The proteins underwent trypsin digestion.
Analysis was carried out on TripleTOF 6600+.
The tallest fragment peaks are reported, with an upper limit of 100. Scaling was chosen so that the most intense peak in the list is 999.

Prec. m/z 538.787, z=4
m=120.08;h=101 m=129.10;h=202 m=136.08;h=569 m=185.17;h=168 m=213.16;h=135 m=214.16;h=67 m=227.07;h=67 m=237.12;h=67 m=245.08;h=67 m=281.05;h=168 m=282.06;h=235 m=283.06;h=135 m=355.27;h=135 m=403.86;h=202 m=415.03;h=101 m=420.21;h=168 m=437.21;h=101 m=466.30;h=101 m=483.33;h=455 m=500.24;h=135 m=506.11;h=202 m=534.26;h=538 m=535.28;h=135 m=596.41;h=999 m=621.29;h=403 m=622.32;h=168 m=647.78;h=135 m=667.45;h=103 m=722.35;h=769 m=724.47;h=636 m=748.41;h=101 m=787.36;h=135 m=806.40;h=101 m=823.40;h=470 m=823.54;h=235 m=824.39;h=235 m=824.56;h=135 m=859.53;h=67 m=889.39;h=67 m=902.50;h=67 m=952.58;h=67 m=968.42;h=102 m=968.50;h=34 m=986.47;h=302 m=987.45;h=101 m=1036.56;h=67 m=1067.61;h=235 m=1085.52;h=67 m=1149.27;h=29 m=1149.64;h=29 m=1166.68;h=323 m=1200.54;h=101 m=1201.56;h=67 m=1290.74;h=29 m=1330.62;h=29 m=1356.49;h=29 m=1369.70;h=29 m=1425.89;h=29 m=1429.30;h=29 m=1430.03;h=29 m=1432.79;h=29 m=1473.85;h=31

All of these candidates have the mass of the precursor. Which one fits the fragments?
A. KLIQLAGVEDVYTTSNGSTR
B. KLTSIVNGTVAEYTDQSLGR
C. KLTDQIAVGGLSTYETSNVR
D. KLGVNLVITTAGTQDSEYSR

A
How many b and y ions does each candidate match? 14 for A, 0 for B, 0 for C and 1 for D.

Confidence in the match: 99%
Assigned peaks: [(136.08, "imm(Y)"), (355.27, "b3"), (466.30, "b4-NH3"), (483.33, "b4"), (534.26, "y5"), (596.41, "b5"), (621.29, "y6"), (667.45, "b6"), (722.35, "y7"), (724.47, "b7"), (823.54, "b8"), (952.58, "b9"), (1067.61, "b10"), (1085.52, "y10"), (1149.64, "b11-NH3"), (1166.68, "b11"), (1200.54, "y11")]